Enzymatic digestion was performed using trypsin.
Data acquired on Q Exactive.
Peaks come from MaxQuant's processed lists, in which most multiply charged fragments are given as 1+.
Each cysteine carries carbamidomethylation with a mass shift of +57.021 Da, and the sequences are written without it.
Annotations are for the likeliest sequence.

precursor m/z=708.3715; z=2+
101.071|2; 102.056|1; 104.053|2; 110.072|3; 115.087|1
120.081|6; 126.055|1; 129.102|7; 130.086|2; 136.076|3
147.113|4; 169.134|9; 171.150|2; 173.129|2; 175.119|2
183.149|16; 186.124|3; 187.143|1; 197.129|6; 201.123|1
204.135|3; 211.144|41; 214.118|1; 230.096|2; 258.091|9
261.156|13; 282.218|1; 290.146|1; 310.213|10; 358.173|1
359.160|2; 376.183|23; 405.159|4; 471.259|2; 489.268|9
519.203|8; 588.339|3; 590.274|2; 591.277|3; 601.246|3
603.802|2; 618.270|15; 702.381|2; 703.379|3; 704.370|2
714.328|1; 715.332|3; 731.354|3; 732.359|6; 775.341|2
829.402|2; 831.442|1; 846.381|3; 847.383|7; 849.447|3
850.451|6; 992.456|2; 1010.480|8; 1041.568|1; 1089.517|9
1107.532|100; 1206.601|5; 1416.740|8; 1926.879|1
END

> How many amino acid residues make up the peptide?
The peptide has 13 residues.

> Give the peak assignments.
y1 +K at 147.113 | y2 +G at 204.135 | y3 +G at 261.156 | y4 +N(+0.98) at 376.183 | y5 +I at 489.268 | y6 +V at 588.339 | y7 +N at 702.381 | y8 +F at 849.447 | b2 +LP at 211.144 | b3 +V at 310.213 | y1-H2O at 129.102 | y1-NH3 at 130.086 | y2-H2O at 186.124 | y4-H2O at 358.173 | y4-NH3 at 359.160 | y9-NH3 at 992.456 | a2 at 183.149 | a3 at 282.218 | PCF internal at 405.159 | PCFN internal at 519.203 | PCFNV internal at 618.270 | PCFNVI internal at 731.354 | immonium F at 120.081

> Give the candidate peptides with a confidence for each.
LPVPCFNVIN(+0.98)GGK
Probability correct: 99%

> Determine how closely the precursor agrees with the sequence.
The expected m/z is 708.3712, making the error +0.4 ppm.

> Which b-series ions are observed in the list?
b2 and b3.